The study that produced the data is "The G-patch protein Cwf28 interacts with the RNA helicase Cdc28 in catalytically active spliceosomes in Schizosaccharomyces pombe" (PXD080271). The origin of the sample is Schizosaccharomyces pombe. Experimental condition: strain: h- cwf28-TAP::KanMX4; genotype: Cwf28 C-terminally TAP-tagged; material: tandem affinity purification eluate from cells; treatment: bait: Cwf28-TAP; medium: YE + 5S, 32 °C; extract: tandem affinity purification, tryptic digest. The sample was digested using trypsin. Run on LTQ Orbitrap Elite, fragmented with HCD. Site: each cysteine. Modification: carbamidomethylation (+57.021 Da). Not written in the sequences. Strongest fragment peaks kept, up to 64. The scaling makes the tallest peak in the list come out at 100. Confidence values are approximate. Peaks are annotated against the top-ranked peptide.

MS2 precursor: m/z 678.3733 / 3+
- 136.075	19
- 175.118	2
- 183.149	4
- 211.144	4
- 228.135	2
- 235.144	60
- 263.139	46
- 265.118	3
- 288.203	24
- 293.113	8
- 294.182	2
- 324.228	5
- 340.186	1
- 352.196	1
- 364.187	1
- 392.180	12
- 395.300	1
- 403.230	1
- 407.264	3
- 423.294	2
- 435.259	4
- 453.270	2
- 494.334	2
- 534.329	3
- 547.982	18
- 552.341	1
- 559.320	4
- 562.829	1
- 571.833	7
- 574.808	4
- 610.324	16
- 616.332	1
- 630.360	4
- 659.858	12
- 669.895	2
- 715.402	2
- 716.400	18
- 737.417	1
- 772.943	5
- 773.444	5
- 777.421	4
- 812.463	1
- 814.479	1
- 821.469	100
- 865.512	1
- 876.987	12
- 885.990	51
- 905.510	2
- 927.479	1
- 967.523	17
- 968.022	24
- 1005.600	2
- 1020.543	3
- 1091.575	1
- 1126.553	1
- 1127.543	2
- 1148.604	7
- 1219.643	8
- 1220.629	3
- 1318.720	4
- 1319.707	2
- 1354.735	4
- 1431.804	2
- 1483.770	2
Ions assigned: imm(Y) at 136.075, y1 at 175.118, internal PI-CO at 183.149, internal PI at 211.144, internal VAG at 228.135, a2 at 235.144, b2 at 263.139, internal YE-CO at 265.118, y2 at 288.203, internal YE at 293.113, internal PIL at 324.228, internal EPI at 340.186, a3 at 364.187, b3 at 392.180, y3 at 403.230, internal PILV at 423.294, internal EPIL at 453.270, internal PILVA at 494.334, y16^3+ at 547.982, y5 at 559.320, y11^2+ at 574.808, y12^2+ at 610.324, y6 at 630.360, y13^2+ at 659.858, b6 at 715.402, y14^2+ at 716.400, y15^2+ at 772.943, y15^2+ isotope at 773.444, y7 at 777.421, y16-H2O^2+ at 812.463, y16^2+ at 821.469, y17-H2O^2+ at 876.987, y17^2+ at 885.990, y18^2+ at 967.523, y18^2+ isotope at 968.022, y9 at 1020.543, y10 at 1091.575, y11 at 1148.604, y12 at 1219.643, y13 at 1318.720, y14 at 1431.804
Assignment: VYEPILVAGADKFAGVDIR [99%]
Mods: none
Theoretical neutral mass: 2032.0993 Da
Precursor mass error: -0.6 ppm
Share of listed intensity explained: 91%
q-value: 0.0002
Organism: Schizosaccharomyces pombe